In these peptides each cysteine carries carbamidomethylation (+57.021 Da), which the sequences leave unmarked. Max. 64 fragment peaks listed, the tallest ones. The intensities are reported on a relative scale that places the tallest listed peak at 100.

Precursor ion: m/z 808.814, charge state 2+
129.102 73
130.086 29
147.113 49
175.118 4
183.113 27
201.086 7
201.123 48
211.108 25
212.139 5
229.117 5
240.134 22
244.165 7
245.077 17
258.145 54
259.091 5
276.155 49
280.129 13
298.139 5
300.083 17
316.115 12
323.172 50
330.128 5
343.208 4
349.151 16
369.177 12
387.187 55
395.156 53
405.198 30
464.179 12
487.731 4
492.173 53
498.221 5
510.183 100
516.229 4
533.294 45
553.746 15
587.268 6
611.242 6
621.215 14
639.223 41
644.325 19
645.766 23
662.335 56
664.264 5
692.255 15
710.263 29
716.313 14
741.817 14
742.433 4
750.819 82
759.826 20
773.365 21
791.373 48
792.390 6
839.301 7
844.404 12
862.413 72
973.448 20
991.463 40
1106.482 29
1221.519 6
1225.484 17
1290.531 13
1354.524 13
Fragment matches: 147.113 (y1 +K) | 276.155 (y2 +E) | 405.198 (y3 +E) | 533.294 (y4 +K) | 662.335 (y5 +E) | 791.373 (y6 +E) | 862.413 (y7 +A) | 991.463 (y8 +E) | 1106.482 (y9 +D) | 553.746 (y9²⁺) | 1221.519 (y10 +D) | 229.117 (b2 +EV) | 129.102 (y1-H2O) | 130.086 (y1-NH3) | 258.145 (y2-H2O) | 387.187 (y3-H2O) | 644.325 (y5-H2O) | 773.365 (y6-H2O) | 844.404 (y7-H2O) | 973.448 (y8-H2O) | 1290.531 (y11-H3PO4) | 645.766 (y11-H3PO4²⁺) | 211.108 (b2-H2O) | 298.139 (b3-H3PO4) | 201.123 (a2) | 759.826 (prec-H3PO4²⁺) | 201.086 (internal EA) | 245.077 (internal DE) | 259.091 (internal EE) | 316.115 (internal DEA) | 330.128 (internal EAE) | 516.229 (internal EEKE)
Assignment: EVS[Phospho]DDEAEEKEEK
How sure: 0.99
Chemical formula: C61H98N15O34P; Bonds covered: 11 of 12; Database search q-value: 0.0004; Source protein: Heat shock protein HSP 90-alpha (Hsp90aa1, P07901); Residues: 229-241; Taxon: Mus musculus; Observed mass: 1615.613 Da; Order taken from the database: E1-V2

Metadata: The sample is from Mus musculus. Experimental condition: extract: phosphopeptides (titanium dioxide enrichment). Digestion: trypsin. The mass spectrometer used for acquisition was Q Exactive.